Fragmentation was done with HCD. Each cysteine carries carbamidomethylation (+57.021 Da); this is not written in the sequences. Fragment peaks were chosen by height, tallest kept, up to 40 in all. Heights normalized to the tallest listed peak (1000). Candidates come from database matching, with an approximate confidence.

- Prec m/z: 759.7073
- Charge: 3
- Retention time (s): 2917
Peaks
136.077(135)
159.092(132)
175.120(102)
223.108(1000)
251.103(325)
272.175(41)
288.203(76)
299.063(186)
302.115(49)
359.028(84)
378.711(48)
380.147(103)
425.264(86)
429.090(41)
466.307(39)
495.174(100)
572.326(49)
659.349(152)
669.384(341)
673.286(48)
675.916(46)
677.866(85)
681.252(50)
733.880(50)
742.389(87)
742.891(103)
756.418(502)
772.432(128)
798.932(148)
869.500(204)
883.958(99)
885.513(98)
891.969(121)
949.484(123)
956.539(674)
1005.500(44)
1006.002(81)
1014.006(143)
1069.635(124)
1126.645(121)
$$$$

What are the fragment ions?
* 175.120 = y1 +R
* 288.203 = y2 +I
* 425.264 = y3 +H
* 572.326 = y4 +F
* 669.384 = y5 +P
* 756.418 = y6 +S
* 378.711 = y6^2+
* 869.500 = y7 +I
* 956.539 = y8 +S
* 1126.645 = y10 +GL
* 677.866 = y12^2+ +NN
* 742.389 = y13^2+ +E
* 798.932 = y14^2+ +L
* 891.969 = y15^2+ +W
* 949.484 = y16^2+ +D
* 1014.006 = y17^2+ +E
* 251.103 = b2 +SY
* 380.147 = b3 +E
* 495.174 = b4 +D
* 681.252 = b5 +W
* 733.880 = y13-NH3^2+
* 1005.500 = y17-NH3^2+
* 223.108 = a2
* 302.115 = internal DW
* 136.077 = Imm-Y
* 159.092 = Imm-W
* 742.891 = y13^2+ iso1
* 1006.002 = y17-NH3^2+ iso1

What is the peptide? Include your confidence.
SYEDWLENNGLSISPFHIR (confident)

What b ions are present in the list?
b2, b3, b4 and b5.

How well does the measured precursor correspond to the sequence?
Theoretical m/z 759.7027; mass error +6.1 ppm.

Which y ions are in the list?
y1, y2, y3, y4, y5, y6, y7, y8, y10, y12, y13, y14, y15, y16 and y17.